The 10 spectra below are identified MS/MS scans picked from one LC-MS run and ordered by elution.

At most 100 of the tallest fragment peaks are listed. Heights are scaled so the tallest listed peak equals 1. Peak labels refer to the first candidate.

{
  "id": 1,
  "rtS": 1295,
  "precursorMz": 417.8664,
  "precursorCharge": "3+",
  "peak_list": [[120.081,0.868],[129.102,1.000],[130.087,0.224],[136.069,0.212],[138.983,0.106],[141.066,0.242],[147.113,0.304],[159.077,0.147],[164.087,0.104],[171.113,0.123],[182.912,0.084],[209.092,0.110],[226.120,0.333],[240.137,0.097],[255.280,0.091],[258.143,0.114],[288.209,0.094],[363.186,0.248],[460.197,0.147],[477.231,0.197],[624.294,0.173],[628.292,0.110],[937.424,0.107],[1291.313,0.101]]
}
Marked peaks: y1 (147.113), y3 (363.186), y4 (477.231), y5 (624.294), y8 (937.424), b6 (628.292), y1-H2O (129.102), y1-NH3 (130.087), y2-H2O (258.143), a2 (159.077), immonium F (120.081)
Peptide matches:
  ADKPTDFNSEK 0.99

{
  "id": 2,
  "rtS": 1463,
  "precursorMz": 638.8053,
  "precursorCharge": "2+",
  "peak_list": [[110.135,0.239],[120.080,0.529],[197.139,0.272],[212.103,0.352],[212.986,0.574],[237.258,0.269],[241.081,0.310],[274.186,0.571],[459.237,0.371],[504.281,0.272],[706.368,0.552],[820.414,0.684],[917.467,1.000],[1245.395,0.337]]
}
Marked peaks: y2 (274.186), y4 (504.281), y6 (706.368), y7 (820.414), y8 (917.467), y8 2+ (459.237), b2-H2O (241.081), internal PN (212.103)
Peptide matches:
  EETPNTTTEVR 0.99

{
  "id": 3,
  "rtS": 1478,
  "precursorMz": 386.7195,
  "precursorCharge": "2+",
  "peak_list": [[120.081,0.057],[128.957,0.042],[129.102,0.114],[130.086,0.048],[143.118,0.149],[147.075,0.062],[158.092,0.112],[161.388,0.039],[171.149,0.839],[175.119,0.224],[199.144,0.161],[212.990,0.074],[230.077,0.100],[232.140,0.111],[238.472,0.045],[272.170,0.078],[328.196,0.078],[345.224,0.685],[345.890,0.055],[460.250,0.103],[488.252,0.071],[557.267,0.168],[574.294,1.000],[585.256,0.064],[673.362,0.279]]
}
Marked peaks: y1 (175.119), y2 (232.140), y3 (345.224), y4 (460.250), y5 (574.294), y6 (673.362), b2 (199.144), y1-NH3 (158.092), y3-NH3 (328.196), y5-NH3 (557.267), a2 (171.149), internal ND (230.077)
Peptide matches:
  VVNDLGR 0.99

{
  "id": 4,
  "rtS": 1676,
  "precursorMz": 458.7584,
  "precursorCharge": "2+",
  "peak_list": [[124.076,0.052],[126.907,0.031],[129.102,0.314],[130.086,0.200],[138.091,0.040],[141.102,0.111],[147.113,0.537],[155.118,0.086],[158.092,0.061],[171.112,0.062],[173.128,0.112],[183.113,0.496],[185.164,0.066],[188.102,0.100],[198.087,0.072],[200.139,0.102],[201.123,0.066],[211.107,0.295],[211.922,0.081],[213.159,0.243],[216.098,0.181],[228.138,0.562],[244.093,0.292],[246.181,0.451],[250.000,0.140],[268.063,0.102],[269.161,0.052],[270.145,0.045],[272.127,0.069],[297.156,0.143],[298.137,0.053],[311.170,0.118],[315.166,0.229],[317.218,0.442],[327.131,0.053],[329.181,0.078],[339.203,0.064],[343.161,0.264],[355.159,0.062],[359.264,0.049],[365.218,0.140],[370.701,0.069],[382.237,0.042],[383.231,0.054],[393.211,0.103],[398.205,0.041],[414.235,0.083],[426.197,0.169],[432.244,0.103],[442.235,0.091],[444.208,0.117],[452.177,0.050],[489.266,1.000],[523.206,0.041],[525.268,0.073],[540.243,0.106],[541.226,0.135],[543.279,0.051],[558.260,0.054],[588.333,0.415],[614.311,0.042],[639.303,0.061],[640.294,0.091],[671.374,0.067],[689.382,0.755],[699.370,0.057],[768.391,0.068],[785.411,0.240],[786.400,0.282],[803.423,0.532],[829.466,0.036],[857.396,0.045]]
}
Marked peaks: y1 (147.113), y2 (246.181), y3 (317.218), y4 (432.244), y5 (489.266), y6 (588.333), y7 (689.382), y8 (803.423), b3 (329.181), y1-H2O (129.102), y1-NH3 (130.086), y4-H2O (414.235), y7-H2O (671.374), y8-H2O (785.411), y8-NH3 (786.400), y8-H2O 2+ (393.211), b2-NH3 (211.107), b3-H2O (311.170), a2 (200.139), internal AV (171.112), internal TV-CO (173.128), internal TV-H2O (183.113), internal NT-CO (188.102), internal NT-H2O (198.087), internal TV (201.123), internal NT (216.098), internal GDA (244.093), internal NTV-H2O (297.156), internal NTV (315.166), internal VGDA (343.161)
Peptide matches:
  INTVGDAVK 0.99

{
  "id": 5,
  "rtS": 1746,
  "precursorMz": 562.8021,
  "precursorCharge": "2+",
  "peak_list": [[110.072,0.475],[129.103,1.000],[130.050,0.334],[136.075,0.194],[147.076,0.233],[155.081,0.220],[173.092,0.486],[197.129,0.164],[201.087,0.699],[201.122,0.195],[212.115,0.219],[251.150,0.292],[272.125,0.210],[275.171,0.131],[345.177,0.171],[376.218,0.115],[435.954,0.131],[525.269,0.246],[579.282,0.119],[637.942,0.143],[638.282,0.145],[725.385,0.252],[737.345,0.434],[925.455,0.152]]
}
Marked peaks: y1 (147.076), y2 (275.171), b2 (251.150), b5 (638.282), b6 (737.345), y1-NH3 (130.050), immonium H (110.072)
Peptide matches:
  HIEEEVIKQ 0.99

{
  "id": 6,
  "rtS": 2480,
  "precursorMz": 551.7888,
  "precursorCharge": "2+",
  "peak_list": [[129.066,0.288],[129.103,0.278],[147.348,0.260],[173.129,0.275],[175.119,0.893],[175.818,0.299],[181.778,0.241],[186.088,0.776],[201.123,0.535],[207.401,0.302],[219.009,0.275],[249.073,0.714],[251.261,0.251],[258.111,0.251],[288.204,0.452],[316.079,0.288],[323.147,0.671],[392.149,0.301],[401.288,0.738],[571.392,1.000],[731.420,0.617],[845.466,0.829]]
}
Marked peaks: y1 (175.119), y2 (288.204), y3 (401.288), y5 (571.392), y6 (731.420), y7 (845.466), b2 (129.066), b3 (258.111)
Peptide matches:
  AGENC[Carbamidomethyl]GILLR 0.99

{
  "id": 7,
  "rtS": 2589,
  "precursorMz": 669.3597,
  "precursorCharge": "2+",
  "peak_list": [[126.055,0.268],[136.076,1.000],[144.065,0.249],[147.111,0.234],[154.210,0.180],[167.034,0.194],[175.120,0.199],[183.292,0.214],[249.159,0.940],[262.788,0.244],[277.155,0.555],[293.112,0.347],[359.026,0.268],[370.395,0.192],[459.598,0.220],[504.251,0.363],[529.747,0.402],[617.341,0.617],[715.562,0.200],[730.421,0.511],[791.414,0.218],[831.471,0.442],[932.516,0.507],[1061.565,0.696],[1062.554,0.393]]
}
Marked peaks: y1 (175.120), y5 (504.251), y6 (617.341), y7 (730.421), y8 (831.471), y9 (932.516), y10 (1061.565), b2 (277.155), a2 (249.159), internal YE (293.112), immonium Y (136.076)
Peptide matches:
  IYETTIINTGGR 0.99

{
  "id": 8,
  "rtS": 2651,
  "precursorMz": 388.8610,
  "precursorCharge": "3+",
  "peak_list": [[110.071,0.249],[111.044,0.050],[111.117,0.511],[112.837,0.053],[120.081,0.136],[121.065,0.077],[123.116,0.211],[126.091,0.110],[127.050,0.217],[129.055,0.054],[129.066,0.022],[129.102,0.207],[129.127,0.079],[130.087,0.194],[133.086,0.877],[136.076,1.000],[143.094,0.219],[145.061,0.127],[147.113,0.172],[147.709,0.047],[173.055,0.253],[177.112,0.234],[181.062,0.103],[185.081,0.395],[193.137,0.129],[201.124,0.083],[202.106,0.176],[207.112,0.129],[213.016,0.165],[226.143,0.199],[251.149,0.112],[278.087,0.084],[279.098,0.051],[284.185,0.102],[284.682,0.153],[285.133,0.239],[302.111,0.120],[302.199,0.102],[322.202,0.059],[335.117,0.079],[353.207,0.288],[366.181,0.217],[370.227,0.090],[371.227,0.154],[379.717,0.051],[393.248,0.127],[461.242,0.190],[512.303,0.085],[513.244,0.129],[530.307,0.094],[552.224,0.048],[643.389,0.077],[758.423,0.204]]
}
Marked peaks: y1 (147.113), y3 (393.248), y4 (530.307), y5 (643.389), y5 2+ (322.202), y6 (758.423), y6 2+ (379.717), y7 2+ (461.242), b2 (173.055), y1-H2O (129.102), y1-NH3 (130.087), a2 (145.061), internal DIHF (513.244), immonium H (110.071), immonium F (120.081), immonium Y (136.076)
Peptide matches:
  DGAYDIHFVK 0.99

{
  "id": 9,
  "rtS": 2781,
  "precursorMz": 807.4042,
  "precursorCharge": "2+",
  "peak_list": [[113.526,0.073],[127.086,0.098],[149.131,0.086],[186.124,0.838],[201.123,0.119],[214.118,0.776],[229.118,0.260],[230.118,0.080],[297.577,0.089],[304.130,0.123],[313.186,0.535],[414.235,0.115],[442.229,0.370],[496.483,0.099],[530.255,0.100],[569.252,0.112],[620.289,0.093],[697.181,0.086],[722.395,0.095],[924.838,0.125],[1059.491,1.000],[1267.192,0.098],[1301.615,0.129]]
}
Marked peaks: y5 (620.289), y9 (1059.491), y9 2+ (530.255), y11 (1301.615), b2 (214.118), b3 (313.186), b4 (442.229), a2 (186.124), a4 (414.235), internal VE-CO (201.123), internal VE (229.118), internal PLNDE (569.252)
Peptide matches:
  NVVEIPLNDEEQSK 0.90

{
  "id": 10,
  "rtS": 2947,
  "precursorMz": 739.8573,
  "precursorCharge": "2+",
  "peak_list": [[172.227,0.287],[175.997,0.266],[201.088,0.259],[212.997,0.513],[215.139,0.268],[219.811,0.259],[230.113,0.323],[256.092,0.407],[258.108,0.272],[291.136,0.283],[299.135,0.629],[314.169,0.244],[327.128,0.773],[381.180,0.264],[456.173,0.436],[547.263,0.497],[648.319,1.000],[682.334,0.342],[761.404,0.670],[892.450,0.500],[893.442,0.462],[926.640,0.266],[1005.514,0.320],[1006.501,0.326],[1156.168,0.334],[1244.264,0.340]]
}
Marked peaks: y5 (547.263), y6 (648.319), y7 (761.404), y8 (892.450), y9 (1005.514), b3-H2O (256.092), b4-H2O (327.128), b5-H2O (456.173), internal AE (201.088), internal IT (215.139), internal GAE (258.108), internal AEL (314.169)
Peptide matches:
  ESGAELMITDDVAK 0.90

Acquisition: Proteolysis: trypsin. Data acquired on Q Exactive HF.